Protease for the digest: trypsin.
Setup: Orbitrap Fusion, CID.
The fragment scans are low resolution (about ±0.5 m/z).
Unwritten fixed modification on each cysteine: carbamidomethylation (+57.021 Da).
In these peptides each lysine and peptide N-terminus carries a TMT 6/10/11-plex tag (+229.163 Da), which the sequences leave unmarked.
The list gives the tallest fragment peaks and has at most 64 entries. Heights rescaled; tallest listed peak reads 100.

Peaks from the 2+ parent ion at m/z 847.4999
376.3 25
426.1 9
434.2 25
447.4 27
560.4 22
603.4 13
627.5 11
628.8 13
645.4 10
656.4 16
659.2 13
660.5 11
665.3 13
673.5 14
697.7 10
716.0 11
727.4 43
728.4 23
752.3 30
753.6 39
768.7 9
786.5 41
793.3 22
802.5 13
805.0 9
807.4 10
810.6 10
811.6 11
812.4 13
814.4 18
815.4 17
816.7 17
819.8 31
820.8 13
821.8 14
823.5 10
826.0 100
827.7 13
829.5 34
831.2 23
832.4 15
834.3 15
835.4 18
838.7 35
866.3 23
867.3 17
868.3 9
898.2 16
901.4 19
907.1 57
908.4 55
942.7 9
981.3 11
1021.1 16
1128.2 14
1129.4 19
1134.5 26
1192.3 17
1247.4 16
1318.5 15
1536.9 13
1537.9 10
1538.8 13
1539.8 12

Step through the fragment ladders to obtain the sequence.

The 2+ precursor ion, m/z 847.4999, has neutral mass 1692.985 Da.

y ions in order from the C-terminus, measured from water plus a proton (19.018):
y1 376.3: +357.3 = K(+229.16)
y2 447.4: +71.1 = A
y3 560.4: +113.0 = L/I
y4 673.5: +113.1 = L/I
y5 786.5: +113.0 = L/I
y6 901.4: +114.9 = D
From the final y ion to the full peptide (MH+): 792.6 = a gap that this step does not resolve

b series (read from the N-terminus; start 1.007, a proton):
b 665.3: +664.3 = a gap that this step does not resolve
b 793.3: +128.0 = Q
b 908.4: +115.1 = D
b 1134.5: +226.1 = a gap (could be E + P, or L/I + L/I, in either order)
b 1318.5: +184.0 = a gap (could be A + L/I, or P + S, in either order)
Subtract the last b ion from the whole peptide (MH+, less water): 357.5 = K(+229.16)

These steps get as far as [664.3]QDLLLAK, leaving the gaps open. Leu and Ile weigh the same, so both are written L.

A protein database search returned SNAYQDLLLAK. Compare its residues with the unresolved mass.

(tmt)-SNAY accounts for the 664.3 gap (calc. 664.338).
Whole peptide: calculated 1692.982 Da, measured 1692.985.

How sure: firm
Assignments: 908.4 -> b6; 786.5 -> y5; 838.7 -> p-H2O²⁺; 447.4 -> y2; 1134.5 -> b8; 376.3 -> y1; 793.3 -> b5; 560.4 -> y3; 901.4 -> y6; 656.4 -> y4-NH3; 1318.5 -> b10; 673.5 -> y4; 665.3 -> b4